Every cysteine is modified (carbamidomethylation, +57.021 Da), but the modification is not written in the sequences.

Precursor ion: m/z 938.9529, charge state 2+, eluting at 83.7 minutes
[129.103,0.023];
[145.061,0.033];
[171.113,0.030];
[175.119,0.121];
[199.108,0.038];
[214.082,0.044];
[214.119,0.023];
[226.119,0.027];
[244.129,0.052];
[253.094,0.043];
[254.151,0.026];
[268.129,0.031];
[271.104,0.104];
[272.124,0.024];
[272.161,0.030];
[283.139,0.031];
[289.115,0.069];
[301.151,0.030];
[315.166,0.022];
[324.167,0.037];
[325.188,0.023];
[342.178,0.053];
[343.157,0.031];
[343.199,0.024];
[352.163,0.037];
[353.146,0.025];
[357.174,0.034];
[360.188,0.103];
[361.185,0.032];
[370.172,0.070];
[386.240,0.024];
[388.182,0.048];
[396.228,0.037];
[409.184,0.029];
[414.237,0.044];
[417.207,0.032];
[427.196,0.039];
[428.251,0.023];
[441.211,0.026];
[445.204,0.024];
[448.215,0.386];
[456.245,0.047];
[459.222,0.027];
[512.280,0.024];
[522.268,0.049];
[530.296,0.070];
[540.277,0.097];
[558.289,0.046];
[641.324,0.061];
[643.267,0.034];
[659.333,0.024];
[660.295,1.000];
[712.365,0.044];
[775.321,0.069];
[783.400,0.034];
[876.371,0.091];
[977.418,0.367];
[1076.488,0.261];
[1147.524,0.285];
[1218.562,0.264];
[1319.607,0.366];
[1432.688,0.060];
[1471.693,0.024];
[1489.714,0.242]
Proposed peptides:
- GSSGVGLTAAVTTDPDSGER (prob. 0.99)
Modified residues: none
Monoisotopic mass: 1875.8810 Da
Mass error: +5.4 ppm
Share of listed intensity explained: 86%
Cleavages seen: 15 of 19
Protein: DNA replication licensing factor MCM3 (mcm-3, Q9XVR7)
Protein's organism: Caenorhabditis elegans
Precursor neutral mass: 1875.891 Da
Annotated peaks: 145.061: b(2), 171.113: int GL, 175.119: y(1), 214.082: b(3)-H2O, 214.119: int GVG, 226.119: int SGV-H2O, 244.129: int SGV, 254.151: int GLT-H2O, 271.104: b(4)-H2O, 272.161: int GLT, 289.115: b(4), 301.151: int SGVG, 343.199: int GLTA, 360.188: a(5), 361.185: y(3), 370.172: b(5)-H2O, 388.182: b(5), 417.207: a(6), 427.196: b(6)-H2O, 445.204: b(6), 448.215: y(4), 530.296: a(7), 540.277: b(7)-H2O, 558.289: b(7), 641.324: b(8)-H2O, 643.267: y(6)-NH3, 659.333: b(8), 660.295: y(6), 712.365: b(9)-H2O, 775.321: y(7), 783.400: b(10)-H2O, 876.371: y(8), 977.418: y(9), 1076.488: y(10), 1147.524: y(11), 1218.562: y(12), 1319.607: y(13), 1432.688: y(14), 1471.693: y(15)-H2O, 1489.714: y(15)

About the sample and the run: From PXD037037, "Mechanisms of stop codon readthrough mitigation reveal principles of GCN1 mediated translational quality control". Species listed for the study: Caenorhabditis elegans and Homo sapiens. Proteins were cut into peptides with trypsin. Instrument and fragmentation method: Q Exactive HF, HCD.